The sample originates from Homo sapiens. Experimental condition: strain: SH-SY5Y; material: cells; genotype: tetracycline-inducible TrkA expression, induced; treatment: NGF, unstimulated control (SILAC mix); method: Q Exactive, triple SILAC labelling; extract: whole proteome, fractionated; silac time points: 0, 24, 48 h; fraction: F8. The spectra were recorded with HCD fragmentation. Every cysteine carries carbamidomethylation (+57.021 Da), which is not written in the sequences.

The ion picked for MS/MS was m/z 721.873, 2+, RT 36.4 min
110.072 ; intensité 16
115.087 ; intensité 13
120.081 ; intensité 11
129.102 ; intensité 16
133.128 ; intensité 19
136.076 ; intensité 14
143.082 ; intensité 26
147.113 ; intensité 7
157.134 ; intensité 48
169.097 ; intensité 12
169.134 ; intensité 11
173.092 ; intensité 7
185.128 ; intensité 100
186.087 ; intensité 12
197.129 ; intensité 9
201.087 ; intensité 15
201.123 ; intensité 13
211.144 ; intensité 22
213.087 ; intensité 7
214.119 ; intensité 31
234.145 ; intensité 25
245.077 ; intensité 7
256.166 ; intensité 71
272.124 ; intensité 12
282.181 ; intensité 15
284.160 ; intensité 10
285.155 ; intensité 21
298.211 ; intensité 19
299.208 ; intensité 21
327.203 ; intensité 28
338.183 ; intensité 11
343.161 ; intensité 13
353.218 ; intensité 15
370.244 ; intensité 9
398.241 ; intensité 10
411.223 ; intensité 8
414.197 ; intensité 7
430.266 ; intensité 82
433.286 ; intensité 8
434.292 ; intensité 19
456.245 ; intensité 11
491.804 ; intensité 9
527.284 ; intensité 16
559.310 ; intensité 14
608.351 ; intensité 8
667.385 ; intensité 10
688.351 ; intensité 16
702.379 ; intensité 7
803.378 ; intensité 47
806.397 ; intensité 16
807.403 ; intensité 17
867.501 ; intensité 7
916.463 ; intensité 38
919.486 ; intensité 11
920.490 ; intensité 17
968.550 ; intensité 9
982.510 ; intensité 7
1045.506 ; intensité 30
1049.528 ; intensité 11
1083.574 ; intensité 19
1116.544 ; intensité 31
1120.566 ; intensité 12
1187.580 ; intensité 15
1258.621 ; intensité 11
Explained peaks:
y1 +K: 147.113
y2 +S: 234.145
y4 +PV: 430.266
y5 +E: 559.310
y6 +E: 688.351
y7 +D: 803.378
y8 +I: 916.463
y9 +E: 1045.506
y10 +A: 1116.544
y11 +A: 1187.580
y12 +A: 1258.621
b2 +LA: 185.128
b3 +A: 256.166
b4 +A: 327.203
b5 +A: 398.241
b6 +E: 527.284
y1-18: 129.102
a2: 157.134
a4: 299.208
a5: 370.244
internal-AA-28: 115.087
internal-AA: 143.082
internal-PV-28: 169.134
internal-AE-28: 173.092
internal-PV: 197.129
internal-AE: 201.087
internal-AAA: 214.119
internal-DE: 245.077
internal-AAE: 272.124
internal-PVS: 284.160
internal-AAAA: 285.155
internal-AAAE: 343.161
Possible sequences:
  LAAAAEIDEEPVSK (prob. 99%)
Modifications: none | Explained intensity: 67% | Bonds covered: 11 of 13 | From protein: Nascent polypeptide-associated complex subunit alpha (NACA, Q13765) | Position in protein: 53-66 | Species: Homo sapiens | Residues the ladder does not order: L1-A2, P11-V12